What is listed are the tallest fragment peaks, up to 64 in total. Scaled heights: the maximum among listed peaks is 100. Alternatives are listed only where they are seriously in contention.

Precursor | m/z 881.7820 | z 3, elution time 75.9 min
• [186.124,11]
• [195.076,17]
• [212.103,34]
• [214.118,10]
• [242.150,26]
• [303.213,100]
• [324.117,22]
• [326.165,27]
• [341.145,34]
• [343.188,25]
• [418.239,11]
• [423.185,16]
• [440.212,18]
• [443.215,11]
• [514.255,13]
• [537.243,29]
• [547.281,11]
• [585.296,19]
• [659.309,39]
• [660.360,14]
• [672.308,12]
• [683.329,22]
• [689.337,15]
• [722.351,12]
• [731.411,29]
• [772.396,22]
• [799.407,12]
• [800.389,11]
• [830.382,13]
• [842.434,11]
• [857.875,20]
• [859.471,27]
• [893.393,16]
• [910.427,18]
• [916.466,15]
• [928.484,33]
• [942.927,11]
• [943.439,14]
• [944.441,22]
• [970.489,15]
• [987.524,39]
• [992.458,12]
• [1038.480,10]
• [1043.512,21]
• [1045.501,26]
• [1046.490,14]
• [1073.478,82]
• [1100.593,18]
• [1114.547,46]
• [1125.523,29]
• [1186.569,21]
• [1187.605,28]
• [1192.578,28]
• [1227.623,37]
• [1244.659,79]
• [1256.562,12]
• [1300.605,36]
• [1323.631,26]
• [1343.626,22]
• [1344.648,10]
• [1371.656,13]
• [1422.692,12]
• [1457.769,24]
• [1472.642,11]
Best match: WRPQDFNEINVGTLQQAIDDKR
Reliability: 0.90
Modified residues: none; Intensity explained: 35%; Cleavages seen: 9 of 21; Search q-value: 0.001; Protein match: Large ribosomal subunit protein uL15 (rplO, N0BDG5); Neutral mass: 2642.324 Da
Annotated peaks: 303.21 y2; 341.15 int(PQD); 343.19 b2; 418.24 y3; 537.24 b8(2+); 683.33 b5; 944.44 b7; 1073.48 b8; 1186.57 b9; 1227.62 y11-17; 1244.66 y11; 1300.61 b10; 1457.77 y13
Probably mixed in: STSFLIADGVLPSNEGR [z=2] - 423.19 b4; 659.31 y6; 772.40 y7; 928.48 y9; 1043.51 y10; 1114.55 y11

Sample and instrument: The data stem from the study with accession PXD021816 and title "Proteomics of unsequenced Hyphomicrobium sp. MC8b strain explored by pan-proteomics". The origin of the sample is Hyphomicrobium sp. MC8b. Conditions of this sample: strain: MC8b; material: cells; medium: mineral minimal medium; time: exponential phase; genome: PRJEB40967. Proteins were proteolysed with trypsin. Source instrument: Q Exactive HF.